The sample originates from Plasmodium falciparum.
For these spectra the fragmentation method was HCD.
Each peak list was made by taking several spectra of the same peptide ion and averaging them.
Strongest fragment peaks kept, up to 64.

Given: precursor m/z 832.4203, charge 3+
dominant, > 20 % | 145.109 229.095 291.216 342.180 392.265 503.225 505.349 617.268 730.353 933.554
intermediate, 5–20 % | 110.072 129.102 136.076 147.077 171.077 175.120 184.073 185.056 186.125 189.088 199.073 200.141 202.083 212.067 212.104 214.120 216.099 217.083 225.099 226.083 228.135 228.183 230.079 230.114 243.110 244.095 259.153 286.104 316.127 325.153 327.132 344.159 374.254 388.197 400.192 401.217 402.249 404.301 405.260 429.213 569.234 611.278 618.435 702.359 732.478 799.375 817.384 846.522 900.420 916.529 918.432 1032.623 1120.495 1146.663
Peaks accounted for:
ion	m/z
intact tag	145.109
internal-ST-H2O	171.077
internal-SN-H2O	184.073
internal-NV-CO	186.125
internal-ST	189.088
internal-DT-H2O	199.073
internal-NI-CO	200.141
internal-SN	202.083
internal-TQ-H2O	212.104
internal-NV	214.120
internal-DT	217.083
internal-NI	228.135
internal-NN	229.095
internal-DN	230.079
internal-TQ	230.114
internal-QN	243.110
b1	259.153
y1	291.216
internal-SNN	316.127
internal-QNV	342.180
internal-TQN	344.159
y2-H2O	374.254
b2	388.197
y2	392.265
internal-QNVS	429.213
b3	503.225
y3	505.349
b4	617.268
y4	618.435
a5	702.359
b5	730.353
y5	732.478
b6-H2O	799.375
b6	817.384
y6	846.522
b7-H2O	900.420
y7-NH3	916.529
b7	918.432
y7	933.554
y8	1032.623
b9	1120.495
y9	1146.663
Peptide: [+144.1021]-NEDNISTSDTQNVSNNIITK[+144.1021] (prob. 99%)
Theoretical neutral mass: 2494.2391 Da; Backbone bonds with an ion: 17 of 19; Residues whose order the peaks leave open: S8-D9, T10-Q11